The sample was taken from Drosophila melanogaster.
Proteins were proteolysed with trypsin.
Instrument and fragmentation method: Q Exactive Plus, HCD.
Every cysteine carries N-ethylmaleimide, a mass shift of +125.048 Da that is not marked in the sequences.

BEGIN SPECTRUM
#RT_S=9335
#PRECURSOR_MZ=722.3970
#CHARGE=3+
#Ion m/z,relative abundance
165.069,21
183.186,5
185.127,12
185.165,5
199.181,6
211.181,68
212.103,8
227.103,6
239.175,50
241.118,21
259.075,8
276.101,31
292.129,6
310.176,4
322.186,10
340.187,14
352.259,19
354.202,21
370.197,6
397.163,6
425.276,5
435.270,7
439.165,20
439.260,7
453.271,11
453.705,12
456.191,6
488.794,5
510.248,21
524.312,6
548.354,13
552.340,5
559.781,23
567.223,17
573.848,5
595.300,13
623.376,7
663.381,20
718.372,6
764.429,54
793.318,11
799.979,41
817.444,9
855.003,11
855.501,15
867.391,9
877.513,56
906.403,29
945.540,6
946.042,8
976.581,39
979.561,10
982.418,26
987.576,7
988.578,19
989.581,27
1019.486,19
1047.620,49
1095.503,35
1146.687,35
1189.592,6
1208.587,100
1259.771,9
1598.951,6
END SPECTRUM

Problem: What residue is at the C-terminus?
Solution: R (arginine).

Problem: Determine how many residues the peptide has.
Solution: It contains 18 residues.

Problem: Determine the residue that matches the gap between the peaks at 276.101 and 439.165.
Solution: A gap of 163.064 fits tyrosine (Y), residue mass 163.063.

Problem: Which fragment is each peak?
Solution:
ion	m/z
y1 +R[Label:13C(6)15N(4)]	185.127
y2 +H	322.186
y3 +L	435.270
y4 +L	548.354
y5 +D	663.381
y6 +T	764.429
y7 +I	877.513
y7^2	439.260
y8 +V	976.581
y8^2	488.794
y9 +A	1047.620
y9^2	524.312
y10 +V	1146.687
y10^2	573.848
y11 +I	1259.771
y14 +PEL	1598.951
y14^2	799.979
y16^2 +YQ	945.540
b2 +M[Oxidation]Q	276.101
b3 +Y	439.165
b4 +Q	567.223
b6 +PE	793.318
b7 +L	906.403
b8 +I	1019.486
b10 +VA	1189.592
y15-18^2	855.003
y15-17^2	855.501
b2-64	212.103
b2-17	259.075
internal-PE	227.103
internal-QY	292.129
internal-PEL	340.187
internal-PELI	453.271
internal-PELIV	552.340
internal-PELIVA	623.376
y16^2 iso1	946.042

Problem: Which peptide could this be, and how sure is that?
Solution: M[Oxidation]QYQPELIVAVITDLLHR[Label:13C(6)15N(4)] (0.99)

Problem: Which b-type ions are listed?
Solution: b2, b3, b4, b6, b7, b8 and b10.

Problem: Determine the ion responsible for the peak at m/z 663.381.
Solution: Ion: y5. m/z: 663.381. Corresponds to the last 5 residues (DLLHR), charge 1+.

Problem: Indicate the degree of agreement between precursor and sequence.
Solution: Referenced to the computed m/z of 722.3936, the error is +4.7 ppm.

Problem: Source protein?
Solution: U3 small nucleolar RNA-associated protein 15 homolog (EG:25E8.3, O46069), residues 392 to 409; the same sequence is also encoded elsewhere (other genes: 1).